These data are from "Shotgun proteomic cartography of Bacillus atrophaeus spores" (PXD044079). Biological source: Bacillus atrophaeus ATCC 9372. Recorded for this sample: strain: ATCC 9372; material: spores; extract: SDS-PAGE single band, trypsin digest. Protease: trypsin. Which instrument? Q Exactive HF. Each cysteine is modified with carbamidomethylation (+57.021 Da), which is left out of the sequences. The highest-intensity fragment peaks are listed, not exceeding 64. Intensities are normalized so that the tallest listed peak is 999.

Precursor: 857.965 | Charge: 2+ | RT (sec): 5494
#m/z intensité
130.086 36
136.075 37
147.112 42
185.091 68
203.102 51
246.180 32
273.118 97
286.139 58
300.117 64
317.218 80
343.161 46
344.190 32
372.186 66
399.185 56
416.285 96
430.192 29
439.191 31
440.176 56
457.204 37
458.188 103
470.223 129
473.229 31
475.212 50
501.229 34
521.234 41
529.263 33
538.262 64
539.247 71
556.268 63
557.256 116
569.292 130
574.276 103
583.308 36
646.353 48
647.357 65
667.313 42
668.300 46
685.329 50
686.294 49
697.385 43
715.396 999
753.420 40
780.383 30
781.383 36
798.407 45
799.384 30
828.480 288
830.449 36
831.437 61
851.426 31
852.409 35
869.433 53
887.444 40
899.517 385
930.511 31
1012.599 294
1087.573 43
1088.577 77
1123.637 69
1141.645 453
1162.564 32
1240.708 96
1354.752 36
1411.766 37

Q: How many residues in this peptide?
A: 17 amino acid residues.

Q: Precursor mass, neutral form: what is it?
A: (m/z − 1.00728) × 2 = 1713.915 Da.

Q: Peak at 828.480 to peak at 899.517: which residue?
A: The separation is 71.037, consistent with alanine (A) at residue mass 71.037.

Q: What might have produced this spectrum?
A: TTTGNVELAIPSDVAVK
ID confidence: 0.99

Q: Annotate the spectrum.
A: y1 = 147.11; y2 = 246.18; y3 = 317.22; y4 = 416.29; y7 = 715.40; y8 = 828.48; y9 = 899.52; y10 = 1012.60; y11 = 1141.65; y12 = 1240.71; y13 = 1354.75; y14 = 1411.77; b2 = 203.10; b5 = 475.21; b6 = 574.28; b9 = 887.44; y1-NH3 = 130.09; y7-H2O = 697.39; y11-H2O = 1123.64; b2-H2O = 185.09; b3-H2O = 286.14; b4-H2O = 343.16; b5-H2O = 457.20; b5-NH3 = 458.19; b6-H2O = 556.27; b6-NH3 = 557.26; b7-NH3 = 686.29; b8-NH3 = 799.38; b9-H2O = 869.43; internal-TGN = 273.12; internal-PSD = 300.12; internal-TGNV = 372.19; internal-PSDV = 399.19; internal-PSDVA = 470.22; internal-PSDVAV = 569.29

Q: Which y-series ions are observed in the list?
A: y1, y2, y3, y4, y7, y8, y9, y10, y11, y12, y13 and y14.

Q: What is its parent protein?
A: DUF4097 domain-containing protein (BATR1942_15440, A0ABM5M1I2), residues 287 to 303.

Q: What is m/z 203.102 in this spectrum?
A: The ion at m/z 203.102 is b2, corresponding to the first 2 residues (TT), charge 1+.

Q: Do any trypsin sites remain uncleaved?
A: The peptide contains none.